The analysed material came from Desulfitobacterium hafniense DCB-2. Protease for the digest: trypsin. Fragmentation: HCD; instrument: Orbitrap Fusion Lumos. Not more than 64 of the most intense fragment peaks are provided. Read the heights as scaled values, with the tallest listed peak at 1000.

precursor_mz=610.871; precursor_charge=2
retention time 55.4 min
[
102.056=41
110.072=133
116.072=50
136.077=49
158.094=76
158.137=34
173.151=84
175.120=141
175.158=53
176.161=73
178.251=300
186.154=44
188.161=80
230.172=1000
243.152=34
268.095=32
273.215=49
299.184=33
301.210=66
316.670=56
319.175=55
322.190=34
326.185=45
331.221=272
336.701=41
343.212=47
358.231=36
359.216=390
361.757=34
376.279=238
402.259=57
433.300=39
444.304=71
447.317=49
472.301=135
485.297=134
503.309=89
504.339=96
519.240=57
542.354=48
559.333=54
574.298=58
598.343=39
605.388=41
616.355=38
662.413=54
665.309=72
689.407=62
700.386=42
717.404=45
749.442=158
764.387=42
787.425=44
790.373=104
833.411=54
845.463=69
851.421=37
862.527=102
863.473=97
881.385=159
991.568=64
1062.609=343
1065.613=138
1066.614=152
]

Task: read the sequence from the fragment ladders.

With a charge of 2+, the precursor at m/z 610.871 amounts to 1219.727 Da as a neutral molecule.

From the C-terminus, the y series, with water plus one proton (19.018) as its origin:
y1 376.279: +357.261 = K(+229.16)
y2 504.339: +128.060 = Q
y3 605.388: +101.049 = T
y4 662.413: +57.025 = G
y5 749.442: +87.029 = S
y6 862.527: +113.085 = L/I
Gap between the last y ion and the whole peptide (MH+): 358.21 = E with the terminal +229.16

Stepping through the b ions from the N-terminus, beginning from a proton (1.007):
b1 359.216: +358.209 = E with the terminal +229.16
b2 472.301: +113.085 = L/I
b3 559.333: +87.032 = S
b4 616.355: +57.022 = G
b5 717.404: +101.049 = T
b6 845.463: +128.059 = Q
Subtracting water and the last b ion from MH+: 357.26 = K(+229.16)

We match the spectrum to [TMT6plex]-EISGTQK[TMT6plex], calculated mass 1219.718 Da. Note that the steps do not separate L from I.

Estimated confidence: high, 99%
Annotation:
- 376.279: y1
- 504.339: y2
- 605.388: y3
- 662.413: y4
- 749.442: y5
- 862.527: y6
- 359.216: b1
- 472.301: b2
- 559.333: b3
- 616.355: b4
- 717.404: b5
- 845.463: b6
- 598.343: b4-H2O
- 331.221: a1
- 444.304: a2
- 689.407: a5
- 102.056: imm E
- 230.172: intact tag